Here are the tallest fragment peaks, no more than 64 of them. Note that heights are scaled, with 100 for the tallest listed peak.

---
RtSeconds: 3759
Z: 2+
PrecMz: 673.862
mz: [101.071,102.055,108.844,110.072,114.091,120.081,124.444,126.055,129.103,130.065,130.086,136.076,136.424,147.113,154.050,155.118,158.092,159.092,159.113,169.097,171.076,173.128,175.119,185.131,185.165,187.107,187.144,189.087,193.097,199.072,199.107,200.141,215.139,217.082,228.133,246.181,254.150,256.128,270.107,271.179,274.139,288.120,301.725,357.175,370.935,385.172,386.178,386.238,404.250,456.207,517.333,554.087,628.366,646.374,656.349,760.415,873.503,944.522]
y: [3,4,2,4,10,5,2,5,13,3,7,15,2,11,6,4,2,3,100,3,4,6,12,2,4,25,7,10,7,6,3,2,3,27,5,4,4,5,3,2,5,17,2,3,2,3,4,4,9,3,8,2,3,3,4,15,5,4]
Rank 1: SVSEALNELGTVK 0.99
Elemental formula: C57H99N15O22 | Theoretical neutral mass: 1345.7089 Da | Protein: YigZ family protein (BG04_2116, A0A0B6AU40) | Residues: 119-131
Fragment ions: [(159.113, "a2"), (217.082, "internal SE"), (187.107, "b2"), (288.120, "internal SEA"), (760.415, "y7"), (129.103, "y1-H2O"), (147.113, "y1"), (189.087, "internal SE-CO"), (404.250, "y4"), (517.333, "y5"), (130.086, "y1-NH3"), (199.072, "internal SE-H2O"), (873.503, "y8"), (228.133, "internal LN"), (256.128, "b3-H2O"), (274.139, "b3"), (246.181, "y2"), (386.238, "y4-H2O"), (102.055, "E immonium"), (169.097, "b2-H2O"), (357.175, "internal LNE"), (628.366, "y6-H2O"), (270.107, "internal SEA-H2O"), (646.374, "y6"), (456.207, "b5-H2O"), (385.172, "b4-H2O"), (200.141, "internal LN-CO")]

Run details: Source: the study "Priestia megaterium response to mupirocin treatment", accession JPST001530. The sample comes from Priestia megaterium NBRC 15308 = ATCC 14581. Experimental condition: strain: NBRC 15308 (ATCC 14581). The proteins had been digested by trypsin. The data come from Q Exactive.